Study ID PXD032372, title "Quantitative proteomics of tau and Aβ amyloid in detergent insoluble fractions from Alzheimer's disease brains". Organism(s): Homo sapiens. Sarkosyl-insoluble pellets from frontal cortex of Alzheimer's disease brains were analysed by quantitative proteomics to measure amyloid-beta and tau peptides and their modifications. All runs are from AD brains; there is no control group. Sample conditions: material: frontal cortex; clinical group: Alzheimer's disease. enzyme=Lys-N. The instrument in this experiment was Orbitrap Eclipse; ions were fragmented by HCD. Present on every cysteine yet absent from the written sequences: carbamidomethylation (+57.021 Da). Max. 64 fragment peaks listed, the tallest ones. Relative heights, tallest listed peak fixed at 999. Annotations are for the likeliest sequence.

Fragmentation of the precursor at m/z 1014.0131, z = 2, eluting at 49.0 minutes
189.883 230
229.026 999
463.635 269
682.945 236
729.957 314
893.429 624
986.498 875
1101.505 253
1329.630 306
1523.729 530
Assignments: 986.50 [y9], 1101.51 [y10], 1329.63 [y12], 1523.73 [y14], 893.43 [y16 2+]
Putative peptide: KIVYGHLDDPASQEIERG
Est. probability: 0.90
Modifications: none
Elemental formula: C88H139N25O30
Monoisotopic mass: 2026.0120 Da
Cleavages seen: 5 of 17
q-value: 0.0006
From protein: Aconitate hydratase, mitochondrial (ACO2, Q99798)
Taxon: Homo sapiens
Precursor neutral mass: 2026.012 Da
Residues the ladder does not order: K1-I2, V3-Y4, G5-H6, L7-D8, P10-G18